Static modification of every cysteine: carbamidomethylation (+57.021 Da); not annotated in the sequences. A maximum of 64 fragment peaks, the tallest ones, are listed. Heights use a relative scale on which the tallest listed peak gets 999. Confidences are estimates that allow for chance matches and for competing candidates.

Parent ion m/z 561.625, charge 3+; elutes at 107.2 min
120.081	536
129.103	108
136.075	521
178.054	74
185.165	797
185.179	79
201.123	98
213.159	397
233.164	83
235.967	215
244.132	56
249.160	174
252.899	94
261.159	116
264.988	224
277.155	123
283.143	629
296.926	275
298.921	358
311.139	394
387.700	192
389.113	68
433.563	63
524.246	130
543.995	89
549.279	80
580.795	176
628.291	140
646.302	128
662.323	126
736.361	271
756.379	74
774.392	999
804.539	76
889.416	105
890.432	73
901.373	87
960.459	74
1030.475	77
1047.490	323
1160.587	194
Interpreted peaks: 774.392 is y6; 185.165 is a2; 283.143 is internal FY-CO; 120.081 is immonium F; 136.075 is immonium Y; 213.159 is b2; 311.139 is internal FY; 1047.490 is y9; 1160.587 is y10; 387.700 is y6^2+; 580.795 is y10^2+; 249.160 is internal YL-CO; 628.291 is internal PQRMD; 524.246 is y9^2+; 662.323 is y11^2+; 277.155 is internal YL; 261.159 is internal LF; 129.103 is y1-H2O; 889.416 is y7; 201.123 is internal LS; 233.164 is internal LF-CO; 549.279 is y4; 1030.475 is y9-NH3; 960.459 is y8; 756.379 is y6-H2O; 244.132 is y2-H2O
Assignment: VLFYLSADPQRMDK (99%)
Formula: C76H119N19O22S
Explained intensity: 76%
Bond coverage: 8 of 13

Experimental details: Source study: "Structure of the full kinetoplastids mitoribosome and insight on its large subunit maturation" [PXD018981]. The study's record names Leishmania tarentolae and Trypanosoma cruzi cruzi. The digesting enzyme was trypsin. Instrument | Q Exactive.